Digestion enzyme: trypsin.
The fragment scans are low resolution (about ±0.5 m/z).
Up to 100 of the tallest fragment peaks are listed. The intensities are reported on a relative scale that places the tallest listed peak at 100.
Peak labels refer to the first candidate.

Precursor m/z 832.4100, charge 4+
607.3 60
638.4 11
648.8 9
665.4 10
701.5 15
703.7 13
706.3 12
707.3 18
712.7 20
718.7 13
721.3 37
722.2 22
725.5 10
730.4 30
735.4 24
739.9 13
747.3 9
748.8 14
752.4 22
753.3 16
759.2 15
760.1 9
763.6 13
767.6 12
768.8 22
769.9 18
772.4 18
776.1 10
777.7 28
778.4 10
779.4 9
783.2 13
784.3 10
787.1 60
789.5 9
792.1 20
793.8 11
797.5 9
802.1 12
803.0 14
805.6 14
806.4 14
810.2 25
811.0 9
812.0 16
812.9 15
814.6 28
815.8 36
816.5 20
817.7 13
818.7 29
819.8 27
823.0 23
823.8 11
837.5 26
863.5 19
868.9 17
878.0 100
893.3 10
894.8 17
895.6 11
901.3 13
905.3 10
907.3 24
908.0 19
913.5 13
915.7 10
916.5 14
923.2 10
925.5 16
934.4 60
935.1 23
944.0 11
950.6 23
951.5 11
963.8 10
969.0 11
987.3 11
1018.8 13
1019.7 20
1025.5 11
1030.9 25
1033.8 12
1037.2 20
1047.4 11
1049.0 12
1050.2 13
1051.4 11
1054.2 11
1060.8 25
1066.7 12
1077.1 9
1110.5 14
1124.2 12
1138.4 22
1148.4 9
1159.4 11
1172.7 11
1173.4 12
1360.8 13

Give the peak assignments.
y5 607.3
y13^2 721.3
b14^2 730.4
y6 735.4
b15^2 787.1
b16^2 837.5
y7 863.5
y16^2 878.0
y17^2 934.4
y8 950.6
y8 13C 951.5
b19^2 987.3
y19^2 1019.7
y20^2 1077.1
b26^2 1360.8

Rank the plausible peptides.
1. DKTTLSNLSTLDGILTDPSSSETSQQPEYAK - 0.99

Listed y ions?
y5, y6, y7, y8, y13, y16, y17, y19 and y20.

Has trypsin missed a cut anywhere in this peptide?
Number missed: 1, directly after K2.

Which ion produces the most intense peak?
The peak at m/z 878.0 is assigned to y16^2, which represents the last 16 residues (TDPSSSETSQQPEYAK), charge 2+.